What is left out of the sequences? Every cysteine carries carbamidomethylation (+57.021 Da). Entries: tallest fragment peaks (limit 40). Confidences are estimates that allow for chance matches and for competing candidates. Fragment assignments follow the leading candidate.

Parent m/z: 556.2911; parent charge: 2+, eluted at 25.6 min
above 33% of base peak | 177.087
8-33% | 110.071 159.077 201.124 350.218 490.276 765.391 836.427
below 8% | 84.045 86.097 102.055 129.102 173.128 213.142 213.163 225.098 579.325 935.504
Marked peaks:
y2: 177.09
b8: 765.39
H immonium: 110.07
b9: 836.43
b3: 350.22
y2-18: 159.08
internal-VT: 201.12
b5-18: 490.28
E-18 immonium: 84.05
b6: 579.33
L/I immonium: 86.10
b2: 213.16
internal-HS: 225.10
internal-VT-28: 173.13
b10: 935.50
E immonium: 102.06
What it could be:
1. LVHSAAEGAVTG (prob. 99%)
Modifications: none | Calculated mass: 1110.5669 Da | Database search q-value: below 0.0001 | Protein: Dihydroxy-acid dehydratase (ilvD, A0A4Y3QME5) | Residues the ladder does not order: L1-V2, S4-A6, E7-G8, T11-G12

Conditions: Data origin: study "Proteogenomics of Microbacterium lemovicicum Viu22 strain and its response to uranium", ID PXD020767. The biological material was derived from Microbacterium sp. LEw-1055. Recorded for this sample: strain: Viu22. Enzyme used for proteolysis: trypsin. Which instrument? Q Exactive HF.